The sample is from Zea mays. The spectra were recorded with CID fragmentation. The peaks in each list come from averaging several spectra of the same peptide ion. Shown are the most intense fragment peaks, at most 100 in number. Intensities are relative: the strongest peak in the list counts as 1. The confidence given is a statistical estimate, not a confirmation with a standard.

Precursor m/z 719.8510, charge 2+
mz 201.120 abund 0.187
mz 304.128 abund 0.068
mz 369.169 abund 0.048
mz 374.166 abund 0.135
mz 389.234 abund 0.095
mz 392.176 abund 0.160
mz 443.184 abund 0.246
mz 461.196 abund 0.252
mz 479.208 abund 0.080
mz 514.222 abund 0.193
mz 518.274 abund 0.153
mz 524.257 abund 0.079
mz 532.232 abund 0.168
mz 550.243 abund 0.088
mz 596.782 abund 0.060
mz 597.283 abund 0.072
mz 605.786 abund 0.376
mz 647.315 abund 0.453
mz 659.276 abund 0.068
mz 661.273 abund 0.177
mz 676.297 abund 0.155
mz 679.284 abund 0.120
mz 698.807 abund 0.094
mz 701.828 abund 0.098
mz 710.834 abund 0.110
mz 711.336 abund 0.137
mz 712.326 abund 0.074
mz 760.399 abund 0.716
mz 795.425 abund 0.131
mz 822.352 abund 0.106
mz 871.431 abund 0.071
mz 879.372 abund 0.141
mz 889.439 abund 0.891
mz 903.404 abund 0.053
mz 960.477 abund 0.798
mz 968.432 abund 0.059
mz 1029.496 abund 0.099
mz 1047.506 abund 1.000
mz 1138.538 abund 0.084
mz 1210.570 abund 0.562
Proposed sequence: EVYSAELEELEK
Estimated probability: 0.99
Modifications: none | Molecular formula: C63H99N13O25 | Matched intensity: 82%
Annotated peaks:
201.120: a2+
374.166: b3-H2O+
389.234: y3+
392.176: b3+
461.196: b4-H2O+
479.208: b4+
518.274: y4+
524.257: y9++
532.232: b5-H2O+
550.243: b5+
596.782: y10-H2O++
597.283: y10-H2O++ isotope
605.786: y10++
647.315: y5+
661.273: b6-H2O+
679.284: b6+
710.834: parent-H2O++
711.336: parent-H2O++ isotope
760.399: y6+
871.431: y7-H2O+
889.439: y7+
903.404: b8-H2O+
960.477: y8+
1029.496: y9-H2O+
1047.506: y9+
1210.570: y10+